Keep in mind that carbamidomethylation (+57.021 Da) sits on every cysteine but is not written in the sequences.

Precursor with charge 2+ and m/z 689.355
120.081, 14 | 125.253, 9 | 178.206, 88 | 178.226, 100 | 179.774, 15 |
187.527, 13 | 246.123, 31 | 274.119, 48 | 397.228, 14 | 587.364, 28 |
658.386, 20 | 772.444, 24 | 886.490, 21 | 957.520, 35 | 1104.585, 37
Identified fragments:
mz,ion
587.364,y4
772.444,y6
886.490,y7
957.520,y8
1104.585,y9
274.119,b2
246.123,a2
120.081,F immonium
Interpretation: SWFANNAGLK[GG]R
Confidence in the match: 99%
Modified residues: a diglycine remnant of ubiquitin on K10 | Bonds covered: 5 of 10 | Observed mass: 1376.695 Da

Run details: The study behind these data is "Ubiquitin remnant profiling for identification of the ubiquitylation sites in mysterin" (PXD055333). The sample material stems from Homo sapiens. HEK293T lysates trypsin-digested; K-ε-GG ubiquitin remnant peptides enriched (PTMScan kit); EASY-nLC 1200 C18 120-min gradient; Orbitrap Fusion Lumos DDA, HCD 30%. The sample: strain: HEK293T; material: cells; genotype: mysterin wild type overexpression; extract: K-ε-GG ubiquitin remnant peptide enrichment. Protease: trypsin. Setup: Orbitrap Fusion Lumos, HCD.